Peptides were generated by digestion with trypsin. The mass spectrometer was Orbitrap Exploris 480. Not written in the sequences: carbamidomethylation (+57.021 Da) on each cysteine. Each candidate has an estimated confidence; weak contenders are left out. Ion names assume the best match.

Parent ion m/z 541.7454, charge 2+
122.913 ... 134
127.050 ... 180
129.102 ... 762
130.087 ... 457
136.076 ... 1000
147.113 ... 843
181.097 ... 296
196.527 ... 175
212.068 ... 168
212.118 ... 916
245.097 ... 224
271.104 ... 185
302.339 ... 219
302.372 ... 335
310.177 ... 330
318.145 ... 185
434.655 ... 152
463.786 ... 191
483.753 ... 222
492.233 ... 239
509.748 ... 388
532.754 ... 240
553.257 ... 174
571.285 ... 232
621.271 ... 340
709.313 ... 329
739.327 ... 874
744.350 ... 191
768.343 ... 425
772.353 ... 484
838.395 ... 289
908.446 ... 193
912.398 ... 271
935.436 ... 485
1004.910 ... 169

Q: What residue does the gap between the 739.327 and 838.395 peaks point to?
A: The gap equals 99.068 and corresponds to valine (V), which has a residue mass of 99.068.

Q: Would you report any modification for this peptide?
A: Yes, the following: oxidation on M1.

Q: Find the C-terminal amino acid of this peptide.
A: That is lysine (K).

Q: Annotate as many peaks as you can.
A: y1 +K at 147.113 | y2 +Y at 310.177 | y4 +EN at 553.257 | y6 +GE at 739.327 | y7 +V at 838.395 | b2 +M[Oxidation]P at 245.097 | y1-H2O at 129.102 | y1-NH3 at 130.087 | b2-CH4SO at 181.097 | b7-CH4SO at 709.313 | parent-CH4SO^2+ at 509.748 | immonium Y at 136.076

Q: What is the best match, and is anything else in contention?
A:
* M[Oxidation]PVGEENYK [99%]